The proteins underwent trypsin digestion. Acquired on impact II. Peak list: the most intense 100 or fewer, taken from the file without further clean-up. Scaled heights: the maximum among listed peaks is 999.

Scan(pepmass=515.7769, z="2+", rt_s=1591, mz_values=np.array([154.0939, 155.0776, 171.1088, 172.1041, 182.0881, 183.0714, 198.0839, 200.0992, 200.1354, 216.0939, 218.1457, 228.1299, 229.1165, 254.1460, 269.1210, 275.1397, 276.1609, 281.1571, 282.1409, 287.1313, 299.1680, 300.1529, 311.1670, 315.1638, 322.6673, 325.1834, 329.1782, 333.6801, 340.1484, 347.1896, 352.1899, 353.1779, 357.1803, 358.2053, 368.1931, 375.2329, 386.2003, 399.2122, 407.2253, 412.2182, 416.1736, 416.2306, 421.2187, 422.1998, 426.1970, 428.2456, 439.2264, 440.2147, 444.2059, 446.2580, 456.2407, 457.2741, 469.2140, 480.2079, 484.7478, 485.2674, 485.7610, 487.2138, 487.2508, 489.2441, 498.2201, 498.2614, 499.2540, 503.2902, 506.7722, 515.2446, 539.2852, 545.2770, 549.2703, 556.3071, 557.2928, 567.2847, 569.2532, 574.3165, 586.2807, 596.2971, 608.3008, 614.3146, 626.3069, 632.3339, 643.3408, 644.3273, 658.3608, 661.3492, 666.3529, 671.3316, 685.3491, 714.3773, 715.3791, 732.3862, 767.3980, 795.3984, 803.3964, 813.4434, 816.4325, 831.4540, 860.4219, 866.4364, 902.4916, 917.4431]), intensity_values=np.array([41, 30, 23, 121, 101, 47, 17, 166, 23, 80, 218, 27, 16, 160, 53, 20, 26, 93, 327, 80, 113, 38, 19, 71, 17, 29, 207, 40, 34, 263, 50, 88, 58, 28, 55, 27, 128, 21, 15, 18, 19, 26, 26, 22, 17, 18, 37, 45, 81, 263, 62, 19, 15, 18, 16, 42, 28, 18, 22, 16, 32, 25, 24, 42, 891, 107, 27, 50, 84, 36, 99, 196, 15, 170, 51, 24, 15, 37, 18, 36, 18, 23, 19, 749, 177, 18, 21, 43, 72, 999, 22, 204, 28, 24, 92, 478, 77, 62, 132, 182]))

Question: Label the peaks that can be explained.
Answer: y7 = 732.3862, prec-H2O^2+ = 506.7722, y6 = 661.3492, y8 = 831.4540, b3-NH3 = 282.1409, y3 = 347.1896, y4 = 446.2580, y2 = 218.1457, y3-H2O = 329.1782, b8-H2O = 795.3984, b6-H2O = 567.2847, b7-H2O = 666.3529, y5 = 574.3165, b2 = 200.0992, y9 = 902.4916, int(VASQ) = 386.2003, a2 = 172.1041, b3 = 299.1680, b2-H2O = 182.0881, y5-NH3 = 557.2928, b3-H2O = 281.1571, b4-NH3 = 353.1779, int(SQVE) = 444.2059, int(ASQ) = 287.1313, int(SQV) = 315.1638, b9-H2O = 866.4364, int(ASQ-H2O) = 269.1210, b5-NH3 = 440.2147, y7-H2O = 714.3773, int(VEA) = 300.1529, b5-H2O = 439.2264, y5-H2O = 556.3071, y8^2+ = 416.2306, y8-H2O = 813.4434, y6-NH3 = 644.3273, y4-H2O = 428.2456, y6-H2O = 643.3408, y6-NH3^2+ = 322.6673, int(VE) = 229.1165, y8-H2O^2+ = 407.2253

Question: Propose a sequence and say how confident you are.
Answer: QAVASQVEAK
Confidence: 99%

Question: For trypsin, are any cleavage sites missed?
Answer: Count: 0.

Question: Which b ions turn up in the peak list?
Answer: b2 and b3.